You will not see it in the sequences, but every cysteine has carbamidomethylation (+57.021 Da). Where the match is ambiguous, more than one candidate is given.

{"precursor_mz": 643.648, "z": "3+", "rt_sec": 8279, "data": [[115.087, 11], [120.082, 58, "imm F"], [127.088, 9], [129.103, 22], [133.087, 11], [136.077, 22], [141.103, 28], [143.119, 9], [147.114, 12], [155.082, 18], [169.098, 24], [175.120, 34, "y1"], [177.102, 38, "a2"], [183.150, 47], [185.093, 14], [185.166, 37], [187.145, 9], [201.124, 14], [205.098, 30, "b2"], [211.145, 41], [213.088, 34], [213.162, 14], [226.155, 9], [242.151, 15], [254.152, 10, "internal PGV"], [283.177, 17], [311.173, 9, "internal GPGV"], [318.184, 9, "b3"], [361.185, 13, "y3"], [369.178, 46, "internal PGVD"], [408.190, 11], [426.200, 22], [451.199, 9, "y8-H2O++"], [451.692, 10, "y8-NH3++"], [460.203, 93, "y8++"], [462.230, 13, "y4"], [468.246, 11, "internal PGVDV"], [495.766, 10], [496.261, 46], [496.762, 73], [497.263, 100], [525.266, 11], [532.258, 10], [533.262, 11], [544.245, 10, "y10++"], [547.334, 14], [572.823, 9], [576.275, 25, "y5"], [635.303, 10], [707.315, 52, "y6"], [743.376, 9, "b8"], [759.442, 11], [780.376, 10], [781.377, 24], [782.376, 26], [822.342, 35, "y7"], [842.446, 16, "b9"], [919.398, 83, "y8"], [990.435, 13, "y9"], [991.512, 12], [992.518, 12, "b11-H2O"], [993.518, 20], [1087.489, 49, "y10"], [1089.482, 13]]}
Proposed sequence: GFIGPGVDVPAPDMNTGER (confidence 99%)
Monoisotopic mass: 1927.9098 Da
Explained intensity: 44%
Bonds covered: 12 of 18
Protein: Glutamate dehydrogenase 2, mitochondrial (GLUD2, P49448)
Residues: 213-231
Species: Homo sapiens
Precursor neutral mass: 1927.922 Da

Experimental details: organism=Homo sapiens. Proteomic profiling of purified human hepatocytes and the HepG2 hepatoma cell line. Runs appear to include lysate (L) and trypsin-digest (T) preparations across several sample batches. Recorded for this sample: method: Q Exactive, LC-MS/MS. The digesting enzyme was trypsin. Ion dissociation was performed by HCD.